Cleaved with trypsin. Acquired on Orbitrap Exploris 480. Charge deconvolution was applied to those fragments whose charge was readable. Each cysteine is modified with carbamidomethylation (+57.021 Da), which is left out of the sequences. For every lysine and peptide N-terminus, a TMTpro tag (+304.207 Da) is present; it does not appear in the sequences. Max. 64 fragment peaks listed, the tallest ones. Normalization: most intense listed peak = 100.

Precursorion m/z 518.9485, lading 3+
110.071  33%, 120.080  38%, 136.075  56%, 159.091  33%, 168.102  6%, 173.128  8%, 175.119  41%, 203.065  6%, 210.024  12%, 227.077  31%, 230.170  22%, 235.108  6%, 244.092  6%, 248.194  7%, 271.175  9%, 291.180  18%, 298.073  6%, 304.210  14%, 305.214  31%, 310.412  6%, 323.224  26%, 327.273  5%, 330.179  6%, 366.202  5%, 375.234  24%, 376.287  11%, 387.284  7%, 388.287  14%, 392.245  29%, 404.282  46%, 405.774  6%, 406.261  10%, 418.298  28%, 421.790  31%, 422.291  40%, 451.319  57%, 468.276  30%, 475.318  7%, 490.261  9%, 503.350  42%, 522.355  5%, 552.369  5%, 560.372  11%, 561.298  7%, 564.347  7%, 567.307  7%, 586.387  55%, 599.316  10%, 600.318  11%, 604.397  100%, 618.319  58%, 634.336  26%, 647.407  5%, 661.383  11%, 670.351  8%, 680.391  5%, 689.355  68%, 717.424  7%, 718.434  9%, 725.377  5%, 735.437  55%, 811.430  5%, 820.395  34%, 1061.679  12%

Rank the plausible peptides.
- VVTMMAGADSIR, 0.99

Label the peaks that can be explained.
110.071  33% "?", 120.080  38% "?", 136.075  56% "?", 159.091  33% "?", 168.102  6% "?", 173.128  8% "?", 175.119  41% "y1", 203.065  6% "internal DS", 210.024  12% "?", 227.077  31% "?", 230.170  22% "?", 235.108  6% "?", 244.092  6% "internal GAD", 248.194  7% "?", 271.175  9% "y2-NH3", 291.180  18% "?", 298.073  6% "?", 304.210  14% "?", 305.214  31% "cleaved tag", 310.412  6% "?", 323.224  26% "?", 327.273  5% "?", 330.179  6% "?", 366.202  5% "?", 375.234  24% "y3", 376.287  11% "a1", 387.284  7% "?", 388.287  14% "?", 392.245  29% "?", 404.282  46% "b1", 405.774  6% "?", 406.261  10% "?", 418.298  28% "?", 421.790  31% "?", 422.291  40% "?", 451.319  57% "?", 468.276  30% "?", 475.318  7% "?", 490.261  9% "y4", 503.350  42% "b2", 522.355  5% "?", 552.369  5% "?", 560.372  11% "?", 561.298  7% "y5", 564.347  7% "?", 567.307  7% "?", 586.387  55% "b3-H2O", 599.316  10% "?", 600.318  11% "?", 604.397  100% "b3", 618.319  58% "y6", 634.336  26% "?", 647.407  5% "?", 661.383  11% "?", 670.351  8% "?", 680.391  5% "?", 689.355  68% "y7", 717.424  7% "b4-H2O", 718.434  9% "?", 725.377  5% "?", 735.437  55% "b4", 811.430  5% "?", 820.395  34% "y8", 1061.679  12% "?"

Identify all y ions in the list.
y1, y3, y4, y5, y6, y7 and y8.

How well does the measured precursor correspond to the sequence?
m/z calculated: 518.9483. Resulting error: +0.4 ppm.

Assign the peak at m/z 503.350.
Ion b2 is the peak at m/z 503.350: the first 2 residues (VV), charge 1+.

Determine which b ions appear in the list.
b1, b2, b3 and b4.